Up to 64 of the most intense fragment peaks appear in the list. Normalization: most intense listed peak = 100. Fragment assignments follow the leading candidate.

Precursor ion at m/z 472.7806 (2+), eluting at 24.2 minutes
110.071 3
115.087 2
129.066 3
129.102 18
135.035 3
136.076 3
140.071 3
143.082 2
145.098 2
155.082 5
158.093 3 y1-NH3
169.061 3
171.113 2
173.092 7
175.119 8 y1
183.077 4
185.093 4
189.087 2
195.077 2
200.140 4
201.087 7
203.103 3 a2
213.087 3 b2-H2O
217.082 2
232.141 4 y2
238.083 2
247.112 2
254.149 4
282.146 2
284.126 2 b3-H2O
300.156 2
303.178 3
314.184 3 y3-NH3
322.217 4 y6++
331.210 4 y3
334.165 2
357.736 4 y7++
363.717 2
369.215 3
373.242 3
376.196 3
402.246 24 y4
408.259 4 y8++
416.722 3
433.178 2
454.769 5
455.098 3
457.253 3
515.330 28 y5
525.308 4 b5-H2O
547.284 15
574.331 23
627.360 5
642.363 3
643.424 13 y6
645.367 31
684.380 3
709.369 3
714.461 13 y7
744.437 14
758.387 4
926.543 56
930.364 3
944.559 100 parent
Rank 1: ETAKLAVGR
ID confidence: confident, 99%
Could also be: none
Modified residues: none; Molecular formula: C40H73N13O13; Calculated mass: 943.5451 Da; Mass error: +1.7 ppm; Explained intensity: 44%; Bond coverage: 8 of 8; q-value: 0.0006; Protein match: Plexin-B1 (PLXNB1, O43157); Position in protein: 202-210; Stretches of unproven order: none
Likely interfering peptide: EAVATAVQR, charge 2, m/z 472.76; its peaks: b2 201.087 | b3 300.156 | y2 303.178 | y5 574.331 | y6 645.367 | y7 744.437

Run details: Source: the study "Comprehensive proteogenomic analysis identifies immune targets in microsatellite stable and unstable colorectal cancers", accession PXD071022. The sample was sourced from Homo sapiens. Experimental condition: material: primary tumor tissue (colon); clinical group: colorectal adenocarcinoma; extract: HLA class I peptides (W6/32 immunoprecipitation). Peptides analyzed as is, no protease digest. Spectra from Orbitrap Ascend.